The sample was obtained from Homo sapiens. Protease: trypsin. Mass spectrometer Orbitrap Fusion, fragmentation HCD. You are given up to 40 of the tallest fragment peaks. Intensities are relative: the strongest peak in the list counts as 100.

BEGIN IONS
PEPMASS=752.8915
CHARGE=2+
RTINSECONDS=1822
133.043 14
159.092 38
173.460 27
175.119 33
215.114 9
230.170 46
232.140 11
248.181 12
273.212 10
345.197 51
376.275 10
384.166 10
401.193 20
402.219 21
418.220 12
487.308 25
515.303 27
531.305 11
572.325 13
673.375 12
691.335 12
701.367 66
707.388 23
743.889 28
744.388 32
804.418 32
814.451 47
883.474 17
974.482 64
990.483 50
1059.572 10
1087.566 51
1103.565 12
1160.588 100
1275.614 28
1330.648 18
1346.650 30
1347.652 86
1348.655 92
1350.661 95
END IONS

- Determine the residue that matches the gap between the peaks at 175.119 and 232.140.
  Taking the difference yields 57.021, in agreement with glycine (G), residue mass 57.021.

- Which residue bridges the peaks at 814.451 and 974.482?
  The separation is 160.031, consistent with cysteine (C) with carbamidomethylation at residue mass 160.031.

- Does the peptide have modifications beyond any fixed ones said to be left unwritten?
  The answer is yes: a TMT 6/10/11-plex tag on the N-terminus and carbamidomethylation on C7.

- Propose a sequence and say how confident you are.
  - [TMT6plex]-DGIGEIC[Carbamidomethyl]LWGR (prob. 99%)

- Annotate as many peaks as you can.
  133.04: imm(C(cam))
159.09: imm(W)
175.12: y1
215.11: y2-NH3
230.17: cleaved tag
232.14: y2
345.20: b1
401.19: y3-NH3
402.22: b2
418.22: y3
487.31: a3
515.30: b3
531.31: y4
572.33: b4
673.38: a5
691.34: y5
701.37: b5
743.89: prec-H2O++
744.39: prec-H2O++ isotope
804.42: y6
814.45: b6
974.48: b7
990.48: y8
1059.57: a8
1087.57: b8
1103.57: y9
1160.59: y10

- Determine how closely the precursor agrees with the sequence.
  m/z (calc) = 752.8926; error = -1.5 ppm.

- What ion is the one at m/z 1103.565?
  The peak at m/z 1103.565 belongs to y9, i.e. the last 9 residues (IGEICLWGR), charge 1+.

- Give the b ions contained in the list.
  b1, b2, b3, b4, b5, b6, b7 and b8.

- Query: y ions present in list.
  y1, y2, y3, y4, y5, y6, y8, y9 and y10.